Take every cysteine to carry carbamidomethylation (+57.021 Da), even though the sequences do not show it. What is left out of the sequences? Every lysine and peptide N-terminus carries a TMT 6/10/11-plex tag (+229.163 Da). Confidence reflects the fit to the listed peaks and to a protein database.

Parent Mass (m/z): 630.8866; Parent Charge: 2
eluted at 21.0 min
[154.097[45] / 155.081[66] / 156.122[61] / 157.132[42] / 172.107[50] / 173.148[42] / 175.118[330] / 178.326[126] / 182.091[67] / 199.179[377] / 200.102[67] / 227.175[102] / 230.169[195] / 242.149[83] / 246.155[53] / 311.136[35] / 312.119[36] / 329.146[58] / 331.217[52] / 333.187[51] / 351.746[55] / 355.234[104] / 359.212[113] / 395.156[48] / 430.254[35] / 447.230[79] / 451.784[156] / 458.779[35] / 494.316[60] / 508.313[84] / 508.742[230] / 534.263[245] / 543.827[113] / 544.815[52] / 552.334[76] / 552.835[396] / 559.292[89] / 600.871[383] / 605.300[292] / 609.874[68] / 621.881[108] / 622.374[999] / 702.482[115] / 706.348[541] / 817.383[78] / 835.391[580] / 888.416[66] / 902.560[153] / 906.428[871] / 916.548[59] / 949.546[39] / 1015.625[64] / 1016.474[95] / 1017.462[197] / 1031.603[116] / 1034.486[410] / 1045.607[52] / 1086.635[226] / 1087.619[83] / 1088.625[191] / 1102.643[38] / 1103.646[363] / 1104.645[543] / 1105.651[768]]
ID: EAEKVAR
Certainty: high
Calculated monoisotopic mass: 1259.7603 Da
Precursor error: -1.3 ppm
Explained intensity: 25%
Backbone bonds with an ion: 6 of 6
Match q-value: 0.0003
From protein: Farnesyl pyrophosphate synthase (FDPS, P14324)
Protein positions: 360-366
Organism: Homo sapiens
Observed mass: 1259.759 Da
Order taken from the database: none
What each peak is:
175.12 y1
230.17 intact tag
246.16 y2
331.22 a1
351.75 y4²⁺
359.21 b1
430.25 b2
451.78 y6²⁺
458.78 b4²⁺
508.31 b5²⁺
543.83 b6²⁺
559.29 b3
621.88 parent-H2O²⁺
622.37 parent-NH3²⁺
702.48 y4
902.56 y6
916.55 b4
1015.63 b5

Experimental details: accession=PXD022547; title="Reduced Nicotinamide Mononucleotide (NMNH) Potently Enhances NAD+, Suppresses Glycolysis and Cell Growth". The sample under study is from Homo sapiens. Conditions of this sample: material: cultured cells. Digestion enzyme: trypsin. Instrument: Orbitrap Fusion Lumos; fragmentation: HCD.